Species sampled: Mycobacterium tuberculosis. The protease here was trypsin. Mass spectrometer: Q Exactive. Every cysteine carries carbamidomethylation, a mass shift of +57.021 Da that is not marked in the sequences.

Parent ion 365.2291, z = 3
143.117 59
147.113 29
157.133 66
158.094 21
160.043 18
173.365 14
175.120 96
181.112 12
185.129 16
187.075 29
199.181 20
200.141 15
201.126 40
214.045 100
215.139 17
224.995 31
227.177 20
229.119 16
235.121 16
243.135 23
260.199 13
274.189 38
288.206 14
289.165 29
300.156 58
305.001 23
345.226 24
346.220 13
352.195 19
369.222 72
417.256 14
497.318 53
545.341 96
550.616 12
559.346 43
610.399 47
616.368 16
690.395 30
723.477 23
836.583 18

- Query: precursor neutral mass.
  It comes to 1092.665 Da, via (m/z − 1.00728) × 3.

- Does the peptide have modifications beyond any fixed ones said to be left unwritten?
  No.

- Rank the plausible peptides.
    AGELLLKPPR - secure

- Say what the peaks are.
  175.12 (y1), 369.22 (y3), 497.32 (y4), 610.40 (y5), 723.48 (y6), 836.58 (y7), 158.09 (y1-NH3), 352.20 (y3-NH3), 300.16 (int GEL)

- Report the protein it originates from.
  HTH-type transcriptional regulator Rv3575c (Rv3575c, P96857), residues 327 to 336.

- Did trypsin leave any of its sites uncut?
  None were missed.

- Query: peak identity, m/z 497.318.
  The peak at m/z 497.318 belongs to y4, i.e. the last 4 residues (KPPR), charge 1+.

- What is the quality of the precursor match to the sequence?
  The theoretical value, m/z 365.2291, yields a relative error of -0.1 ppm.